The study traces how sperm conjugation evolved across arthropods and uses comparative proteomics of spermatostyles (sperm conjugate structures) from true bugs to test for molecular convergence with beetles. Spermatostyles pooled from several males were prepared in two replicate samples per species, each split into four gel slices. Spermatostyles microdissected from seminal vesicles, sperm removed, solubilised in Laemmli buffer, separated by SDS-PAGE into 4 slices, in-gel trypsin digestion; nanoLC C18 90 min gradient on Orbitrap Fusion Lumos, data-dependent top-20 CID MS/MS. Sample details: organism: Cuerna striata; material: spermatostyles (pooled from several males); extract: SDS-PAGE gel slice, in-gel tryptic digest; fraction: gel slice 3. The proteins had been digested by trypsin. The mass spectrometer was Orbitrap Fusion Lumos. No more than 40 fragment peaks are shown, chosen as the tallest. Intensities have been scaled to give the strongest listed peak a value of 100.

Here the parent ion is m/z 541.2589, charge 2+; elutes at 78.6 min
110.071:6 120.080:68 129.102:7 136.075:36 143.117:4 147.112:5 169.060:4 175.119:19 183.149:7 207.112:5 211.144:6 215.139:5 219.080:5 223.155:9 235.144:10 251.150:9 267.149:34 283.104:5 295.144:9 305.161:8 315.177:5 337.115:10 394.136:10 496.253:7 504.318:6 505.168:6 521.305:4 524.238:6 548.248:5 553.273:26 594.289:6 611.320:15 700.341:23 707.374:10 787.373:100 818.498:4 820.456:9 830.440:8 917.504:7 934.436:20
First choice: FFSFGYASR
Reliability: almost certain
Modifications: none; Theoretical neutral mass: 1080.5029 Da; Precursor mass error: +0.3 ppm; Share of listed intensity explained: 63%; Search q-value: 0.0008; From protein: Saccharopine dehydrogenase NADP binding domain-containing protein (g.31487, A0A1B6H2S7); Location: 302-310; Neutral mass: 1080.503 Da; Stretches of unproven order: Y6-S8
Peak assignments: 175.119 = y1+ | 496.253 = y4+ | 553.273 = y5+ | 700.341 = y6+ | 787.373 = y7+ | 934.436 = y8+ | 295.144 = b2+ | 315.177 = y3-H2O+ | 267.149 = a2+ | 120.080 = immonium F | 136.075 = immonium Y
Looks chimeric with: YPLLADFNK/2 at m/z 540.79, with 147.112 = y1+ | 594.289 = y5+ | 707.374 = y6+ | 820.456 = y7+ | 917.504 = y8+